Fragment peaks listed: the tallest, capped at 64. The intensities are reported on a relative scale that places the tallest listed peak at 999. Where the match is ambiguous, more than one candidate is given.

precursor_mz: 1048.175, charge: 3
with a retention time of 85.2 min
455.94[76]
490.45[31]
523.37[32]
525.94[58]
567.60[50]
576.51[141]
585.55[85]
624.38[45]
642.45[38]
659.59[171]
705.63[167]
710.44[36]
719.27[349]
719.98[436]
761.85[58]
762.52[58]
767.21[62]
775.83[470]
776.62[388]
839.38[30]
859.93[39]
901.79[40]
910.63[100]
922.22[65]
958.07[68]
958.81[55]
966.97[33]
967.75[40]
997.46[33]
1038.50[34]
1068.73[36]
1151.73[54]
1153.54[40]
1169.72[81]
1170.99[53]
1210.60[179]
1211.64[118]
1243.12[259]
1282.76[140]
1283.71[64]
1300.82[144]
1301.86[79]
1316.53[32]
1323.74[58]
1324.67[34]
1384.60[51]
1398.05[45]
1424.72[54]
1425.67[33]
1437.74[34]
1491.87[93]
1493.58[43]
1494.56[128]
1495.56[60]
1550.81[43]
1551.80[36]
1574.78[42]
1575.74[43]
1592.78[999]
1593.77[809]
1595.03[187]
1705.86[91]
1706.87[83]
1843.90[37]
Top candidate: (tmtpro)-AFTSQASATMHLPATIGDYTDFYSSR
ID confidence: 99%
PTMs: a TMTpro tag on the N-terminus
Formula: C133[13C]7H209N33[15N]2O45S
Bonds covered: 16 of 25
Protein match: Fumarylacetoacetase (Fah, P35505)
Protein positions: 106-131
Species: Mus musculus
Neutral mass: 3141.503 Da
Marked peaks:
659.59,y5
1038.50,y8
1153.54,y9
1210.60,y10
1323.74,y11
1424.72,y12
1592.78,y14
1705.86,y15
922.22,y16²⁺
523.37,b2
624.38,b3
910.63,b6
1068.73,b8
1169.72,b9
585.55,b9²⁺
1300.82,b10
1437.74,b11
719.27,b11²⁺
1550.81,b12
775.83,b12²⁺
1316.53,b22²⁺
1398.05,b23²⁺
642.45,y5-NH3
1574.78,y14-H2O
1151.73,b9-H2O
1282.76,b10-H2O
958.07,b16-H2O²⁺
1211.64,y10 M+1
1301.86,b10 M+1
1324.67,y11 M+1
1425.67,y12 M+1
1551.80,b12 M+1
1575.74,y14-H2O M+1
1593.77,y14 M+1
1706.87,y15 M+1

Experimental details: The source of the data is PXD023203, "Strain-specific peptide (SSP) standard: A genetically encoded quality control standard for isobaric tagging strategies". This sample is of Mus musculus origin. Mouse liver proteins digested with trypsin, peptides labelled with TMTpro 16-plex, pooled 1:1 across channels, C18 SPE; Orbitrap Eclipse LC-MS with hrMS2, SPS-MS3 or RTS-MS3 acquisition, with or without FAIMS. The sample: material: liver; mixed channels: liver from 8 mouse strains (129S1/SvImJ, A/J, C57BL/6J, CAST/EiJ, NOD/ShiLtJ, NZO/HlLtJ, PWK/PhJ, WSB/EiJ). Peptides were generated by digestion with trypsin. Spectra from Orbitrap Eclipse, fragmentation method CID. Fragment tolerance: 0.5 m/z.